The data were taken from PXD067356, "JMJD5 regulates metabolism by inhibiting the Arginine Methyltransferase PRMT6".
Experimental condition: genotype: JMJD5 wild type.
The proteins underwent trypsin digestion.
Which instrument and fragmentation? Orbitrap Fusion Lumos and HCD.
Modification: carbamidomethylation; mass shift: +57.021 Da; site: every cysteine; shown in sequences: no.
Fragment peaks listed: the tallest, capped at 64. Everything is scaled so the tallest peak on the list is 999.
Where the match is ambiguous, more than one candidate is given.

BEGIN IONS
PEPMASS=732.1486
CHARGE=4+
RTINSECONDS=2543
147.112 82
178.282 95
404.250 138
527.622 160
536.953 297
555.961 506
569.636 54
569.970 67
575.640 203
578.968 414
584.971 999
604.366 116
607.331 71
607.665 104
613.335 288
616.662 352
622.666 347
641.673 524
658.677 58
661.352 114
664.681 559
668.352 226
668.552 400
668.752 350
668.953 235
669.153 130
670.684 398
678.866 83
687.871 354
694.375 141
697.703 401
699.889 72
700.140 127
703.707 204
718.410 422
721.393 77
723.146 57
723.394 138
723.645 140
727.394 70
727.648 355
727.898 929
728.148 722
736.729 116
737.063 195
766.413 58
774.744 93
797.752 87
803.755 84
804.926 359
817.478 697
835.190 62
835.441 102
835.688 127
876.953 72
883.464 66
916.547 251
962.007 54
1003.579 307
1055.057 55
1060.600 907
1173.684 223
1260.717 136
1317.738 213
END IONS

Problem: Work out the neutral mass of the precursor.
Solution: (m/z − 1.00728) × 4 = 2924.565 Da.

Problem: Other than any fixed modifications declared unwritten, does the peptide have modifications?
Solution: No, there is none to report.

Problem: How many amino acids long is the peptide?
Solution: Residues: 29.

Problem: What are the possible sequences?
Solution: ERSTSLSALVRSSPHGSLGSVVNSLSGLK
Chance of being right: 0.99
Alternatives: n/a

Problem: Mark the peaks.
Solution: 147.112 (y1), 404.250 (y4), 536.953 (b15+++), 555.961 (b16+++), 584.971 (b17+++), 604.366 (y6), 622.666 (b18+++), 641.673 (b19+++), 670.684 (b20+++), 678.866 (b13-H2O++), 687.871 (b13++), 699.889 (y28++++), 700.140 (y28++++ M+1), 703.707 (b21+++), 718.410 (y7), 727.394 (b14-H2O++), 727.648 (precursor-H2O++++), 727.898 (y15++), 736.729 (b22+++), 737.063 (b22+++ M+1), 774.744 (b23+++), 803.755 (b24+++), 804.926 (b15++), 817.478 (y8), 876.953 (b17++), 916.547 (y9), 962.007 (b19++), 1003.579 (y10), 1055.057 (b21++), 1060.600 (y11), 1173.684 (y12), 1260.717 (y13), 1317.738 (y14)